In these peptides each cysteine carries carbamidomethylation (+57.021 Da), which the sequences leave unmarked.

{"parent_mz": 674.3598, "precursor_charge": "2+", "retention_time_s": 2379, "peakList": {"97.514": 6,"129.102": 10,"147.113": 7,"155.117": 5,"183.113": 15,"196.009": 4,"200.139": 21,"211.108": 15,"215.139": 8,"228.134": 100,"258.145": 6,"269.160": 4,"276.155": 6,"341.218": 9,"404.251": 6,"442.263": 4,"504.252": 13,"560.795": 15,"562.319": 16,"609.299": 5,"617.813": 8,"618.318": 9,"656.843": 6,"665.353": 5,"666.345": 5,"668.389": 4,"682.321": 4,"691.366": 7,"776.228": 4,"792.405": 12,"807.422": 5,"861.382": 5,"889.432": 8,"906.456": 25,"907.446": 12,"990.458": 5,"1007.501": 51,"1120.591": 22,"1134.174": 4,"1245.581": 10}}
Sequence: LNLTNTEGTKEK - 0.99
PTMs: none; Molecular formula: C56H98N16O22; Calculated monoisotopic mass: 1346.7042 Da; Bonds covered: 10 of 11; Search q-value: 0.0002; From protein: 30S Ribosomal protein S17 (ECC02_001323, A0A7J6YG11); Residues: 198-209; Neutral mass: 1346.705 Da; Residues the ladder does not order: G8-T9
Annotation:
m/z 129.102: y_1-18
m/z 147.113: y_1
m/z 200.139: a_2
m/z 211.108: b_2-17
m/z 215.139: int LT
m/z 228.134: b_2
m/z 258.145: y_2-18
m/z 276.155: y_2
m/z 341.218: b_3
m/z 404.251: y_3
m/z 442.263: b_4
m/z 504.252: y_9^2
m/z 560.795: y_10^2
m/z 562.319: y_5
m/z 609.299: y_11-17^2
m/z 617.813: y_11^2
m/z 618.318: y_11^2 13C
m/z 665.353: p-18^2
m/z 691.366: y_6
m/z 792.405: y_7
m/z 889.432: y_8-17
m/z 906.456: y_8
m/z 1007.501: y_9
m/z 1120.591: y_10

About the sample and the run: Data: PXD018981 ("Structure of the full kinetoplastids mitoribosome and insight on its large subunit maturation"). Organisms in this study: Leishmania tarentolae and Trypanosoma cruzi cruzi. Digestion enzyme: trypsin. The measurements were made on Q Exactive.